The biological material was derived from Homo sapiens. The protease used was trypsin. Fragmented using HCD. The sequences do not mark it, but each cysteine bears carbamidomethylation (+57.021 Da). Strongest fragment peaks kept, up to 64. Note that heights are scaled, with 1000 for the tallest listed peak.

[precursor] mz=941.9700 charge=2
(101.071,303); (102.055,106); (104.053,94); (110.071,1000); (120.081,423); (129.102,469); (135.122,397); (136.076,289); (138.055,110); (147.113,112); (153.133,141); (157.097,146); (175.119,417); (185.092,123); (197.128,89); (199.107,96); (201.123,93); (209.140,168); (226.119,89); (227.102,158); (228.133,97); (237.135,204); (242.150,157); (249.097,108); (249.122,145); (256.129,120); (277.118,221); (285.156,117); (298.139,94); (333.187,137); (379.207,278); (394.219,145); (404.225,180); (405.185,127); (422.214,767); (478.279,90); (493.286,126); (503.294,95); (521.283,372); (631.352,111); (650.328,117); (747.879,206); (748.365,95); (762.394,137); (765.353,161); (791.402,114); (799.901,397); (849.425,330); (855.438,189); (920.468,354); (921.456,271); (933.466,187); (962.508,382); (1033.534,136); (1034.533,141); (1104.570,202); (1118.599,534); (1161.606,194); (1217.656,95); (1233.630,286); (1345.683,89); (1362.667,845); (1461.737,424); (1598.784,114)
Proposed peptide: (carb)-LQHVEDGVLSMQVASAR
Conf.: very high
Formula: C78H131N25O27S
Matched intensity: 64%
Backbone bonds with an ion: 14 of 16
From protein: Cytoskeleton-associated protein 4 (CKAP4, Q07065)
Residues: 413-429
Residues the ladder does not order: G7-V8, S15-A16
What each peak is: 175.12 [y1]; 333.19 [y3]; 404.23 [y4]; 503.29 [y5]; 631.35 [y6]; 762.39 [y7]; 849.43 [y8]; 962.51 [y9]; 1118.60 [y11]; 1233.63 [y12]; 1362.67 [y13]; 1461.74 [y14]; 1598.78 [y15]; 799.90 [y15²⁺]; 157.10 [b1]; 285.16 [b2]; 422.21 [b3]; 521.28 [b4]; 650.33 [b5]; 765.35 [b6]; 1034.53 [b9]; 405.19 [b3-NH3]; 129.10 [a1]; 394.22 [a3]; 493.29 [a4]; 933.47 [prec-NH3²⁺]; 201.12 [int LS]; 209.14 [int HV-CO]; 228.13 [int QV]; 237.14 [int HV]; 101.07 [imm. Q]; 102.06 [imm. E]; 104.05 [imm. M]; 110.07 [imm. H]